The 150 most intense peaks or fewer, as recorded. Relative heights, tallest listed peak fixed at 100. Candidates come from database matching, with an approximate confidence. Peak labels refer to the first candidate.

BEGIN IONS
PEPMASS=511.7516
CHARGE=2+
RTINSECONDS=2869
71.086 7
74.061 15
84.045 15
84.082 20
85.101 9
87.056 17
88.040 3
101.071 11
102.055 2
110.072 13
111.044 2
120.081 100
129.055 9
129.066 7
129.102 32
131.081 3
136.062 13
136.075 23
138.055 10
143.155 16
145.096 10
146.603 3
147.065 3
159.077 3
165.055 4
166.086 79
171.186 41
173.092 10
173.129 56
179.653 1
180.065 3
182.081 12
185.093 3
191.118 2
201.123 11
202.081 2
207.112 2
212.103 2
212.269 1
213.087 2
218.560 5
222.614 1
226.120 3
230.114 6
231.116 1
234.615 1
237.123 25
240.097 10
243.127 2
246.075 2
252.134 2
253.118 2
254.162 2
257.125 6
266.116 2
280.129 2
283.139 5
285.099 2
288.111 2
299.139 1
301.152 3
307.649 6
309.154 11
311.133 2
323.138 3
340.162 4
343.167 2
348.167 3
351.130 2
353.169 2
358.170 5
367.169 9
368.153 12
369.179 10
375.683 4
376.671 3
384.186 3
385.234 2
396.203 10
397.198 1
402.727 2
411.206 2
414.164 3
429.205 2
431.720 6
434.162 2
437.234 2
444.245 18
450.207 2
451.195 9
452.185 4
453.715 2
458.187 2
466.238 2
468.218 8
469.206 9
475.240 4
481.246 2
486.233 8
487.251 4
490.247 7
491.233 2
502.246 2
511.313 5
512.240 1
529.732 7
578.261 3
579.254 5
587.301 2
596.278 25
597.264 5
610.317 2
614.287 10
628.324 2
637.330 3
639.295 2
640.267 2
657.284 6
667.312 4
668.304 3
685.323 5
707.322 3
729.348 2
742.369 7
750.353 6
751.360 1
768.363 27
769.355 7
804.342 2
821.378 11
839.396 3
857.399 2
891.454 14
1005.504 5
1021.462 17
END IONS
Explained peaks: 120.081: imm(F); 166.086: y1; 768.363: b7-H2O; 596.278: b5-H2O; 237.123: y2; 74.061: imm(T); 84.045: imm(Q-NH3); 368.153: b3-NH3; 101.071: a1; 240.097: b2-NH3; 614.287: b5; 469.206: b4-NH3; 367.169: b3-H2O; 468.218: b4-H2O; 486.233: b4; 769.355: b7-NH3; 257.125: b2; 685.323: b6; 283.139: internal TQA-H2O; 358.170: internal QQT; 597.264: b5-NH3; 667.312: b6-H2O; 340.162: internal QQT-H2O; 668.304: b6-NH3; 301.152: internal TQA; 839.396: b8-H2O; 857.399: b8
Best match: QQQTQATAF
Chance of being right: 99%
Not ruled out: -
Modifications: none
Chemical formula: C43H67N13O16
Calculated monoisotopic mass: 1021.4829 Da
Precursor mass error: +5.6 ppm
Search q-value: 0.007
From protein: Nucleoprotein TPR (TPR, P12270)
Measured neutral mass: 1021.489 Da
Order taken from the database: Q3-T4

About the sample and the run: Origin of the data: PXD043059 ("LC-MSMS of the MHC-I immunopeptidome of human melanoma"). The sample originates from Homo sapiens. The sample: extract: MHC class I immunoprecipitated peptides. The peptides under study were measured in the absence of a protease digestion step. The instrument was orbitrap.